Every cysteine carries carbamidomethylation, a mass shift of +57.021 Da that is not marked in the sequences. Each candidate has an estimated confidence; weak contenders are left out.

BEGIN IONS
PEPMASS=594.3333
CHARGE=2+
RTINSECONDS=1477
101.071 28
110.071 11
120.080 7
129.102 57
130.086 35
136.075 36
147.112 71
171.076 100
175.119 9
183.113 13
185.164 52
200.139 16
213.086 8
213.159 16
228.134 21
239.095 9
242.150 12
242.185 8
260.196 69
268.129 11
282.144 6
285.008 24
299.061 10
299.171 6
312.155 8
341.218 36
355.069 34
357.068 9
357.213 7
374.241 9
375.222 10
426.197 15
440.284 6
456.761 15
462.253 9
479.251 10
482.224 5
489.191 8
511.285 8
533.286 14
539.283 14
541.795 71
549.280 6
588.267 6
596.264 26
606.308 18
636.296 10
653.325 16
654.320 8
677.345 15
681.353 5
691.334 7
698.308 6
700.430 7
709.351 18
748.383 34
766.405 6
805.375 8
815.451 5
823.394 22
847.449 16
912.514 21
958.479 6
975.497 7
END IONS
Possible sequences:
* VIQVAAGSSN[+0.9840]LK [near certain, 99%]
Modified residues: deamidation on N10
Precursor mass error: -3.1 ppm
Protein match: Aldehyde dehydrogenase, mitochondrial (ALDH2, P05091)
Observed mass: 1186.652 Da
Stretches of unproven order: V1-I2, G7-S8
Fragment assignments:
m/z 147.11: y_1
m/z 260.20: y_2
m/z 375.22: y_3
m/z 462.25: y_4
m/z 606.31: y_6
m/z 677.35: y_7
m/z 748.38: y_8
m/z 847.45: y_9
m/z 213.16: b_2
m/z 341.22: b_3
m/z 440.28: b_4
m/z 129.10: y_1-H2O
m/z 130.09: y_1-NH3
m/z 242.19: y_2-H2O
m/z 357.21: y_3-H2O
m/z 958.48: y_10-NH3
m/z 479.25: y_10-H2O++
m/z 185.16: a_2
m/z 242.15: internal VAA
m/z 299.17: internal QVA
m/z 101.07: imm Q

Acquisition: Organism: Homo sapiens. Experimental condition: run type: fraction series; strain: MHCC97H; material: cells; health: hepatocellular carcinoma; method: Q Exactive, data-dependent LC-MS/MS. Method used for fragmentation: HCD.